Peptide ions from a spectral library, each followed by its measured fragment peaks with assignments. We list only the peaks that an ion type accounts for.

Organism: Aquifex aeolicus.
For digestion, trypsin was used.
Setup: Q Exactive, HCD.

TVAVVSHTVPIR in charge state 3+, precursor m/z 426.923
[171.113, 23] "internal VA"
[173.128, 100] "a2"
[175.119, 17] "y1"
[183.113, 10] "b2-H2O"
[197.128, 7] "internal VP"
[201.123, 20] "b2"
[352.712, 7] "y6-H2O 2+"
[361.718, 16] "y6 2+"
[385.256, 13] "y3"
[396.227, 13] "y7-H2O 2+"
[405.235, 13] "y7 2+"
[445.760, 7] "y8-H2O 2+"
[454.770, 12] "y8 2+"
[484.323, 7] "y4"
[504.301, 7] "y9 2+"
[539.820, 24] "y10 2+"
[585.373, 26] "y5"
[722.430, 16] "y6"
[809.462, 30] "y7"
[908.527, 14] "y8"
ID confidence: almost certain, 99%

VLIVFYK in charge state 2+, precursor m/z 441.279
[185.165, 100] "a2"
[213.160, 47] "b2"
[310.176, 32] "y2"
[457.246, 41] "y3"
[556.312, 24] "y4"
[669.398, 70] "y5"
[782.482, 32] "y6"
ID confidence: highly likely, 95%